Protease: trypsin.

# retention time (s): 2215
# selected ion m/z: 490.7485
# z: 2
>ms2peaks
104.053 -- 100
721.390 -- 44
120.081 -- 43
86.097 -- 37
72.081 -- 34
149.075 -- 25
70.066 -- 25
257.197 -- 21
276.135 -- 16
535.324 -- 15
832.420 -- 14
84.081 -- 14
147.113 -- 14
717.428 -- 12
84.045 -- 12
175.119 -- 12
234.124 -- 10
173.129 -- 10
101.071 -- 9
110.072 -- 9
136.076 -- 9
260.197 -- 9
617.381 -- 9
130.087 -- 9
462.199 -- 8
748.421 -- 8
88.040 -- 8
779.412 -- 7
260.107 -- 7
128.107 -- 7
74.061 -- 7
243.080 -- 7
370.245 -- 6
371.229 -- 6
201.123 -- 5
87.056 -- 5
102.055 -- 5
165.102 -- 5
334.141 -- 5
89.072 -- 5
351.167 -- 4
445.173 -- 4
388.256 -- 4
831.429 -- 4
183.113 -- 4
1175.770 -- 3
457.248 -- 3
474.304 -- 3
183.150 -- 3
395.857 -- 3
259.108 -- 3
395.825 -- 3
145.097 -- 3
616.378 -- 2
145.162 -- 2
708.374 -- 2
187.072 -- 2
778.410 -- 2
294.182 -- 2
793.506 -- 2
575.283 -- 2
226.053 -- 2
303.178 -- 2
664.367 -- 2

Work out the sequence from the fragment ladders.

The 2+ precursor at m/z 490.7485 corresponds to a neutral mass of 979.482 Da.

The y series goes from the C-terminus, and its starting value is water plus a proton (19.018):
y1 147.113: +128.095 = K
y2 260.197: +113.084 = L/I
y3 388.256: +128.059 = Q
y4 535.324: +147.068 = F
y5 664.367: +129.043 = E
y6 721.390: +57.023 = G
Remaining mass between the last y ion and MH+: 259.10 = a gap that may be C(+57.02) + V, or M + Q (this step gives no order)

So far the sequence reads <gap 259.10>GEFQLK, with masses in place of the unread parts. I and L are not distinguished.

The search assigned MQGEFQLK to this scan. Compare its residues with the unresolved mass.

MQ weighs 259.099, for the gap of 259.10.
Total: 979.480 Da calculated, 979.482 Da from the precursor.

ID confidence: 99%
Interpreted peaks: immonium E-H2O (84.045); immonium K-NH3 (84.081); immonium L/I (86.097); immonium Q (101.071); immonium E (102.055); immonium M (104.053); immonium F (120.081); y1-NH3 (130.087); y1 (147.113); internal GE (187.072); b2-NH3 (243.080); b2 (260.107); y2 (260.197); internal FQ (276.135); internal GEF (334.141); y3-H2O (370.245); y3-NH3 (371.229); y3 (388.256); internal QGEF (462.199); y4 (535.324); y5 (664.367); y6 (721.390); y7-H2O (831.429); y7-NH3 (832.420)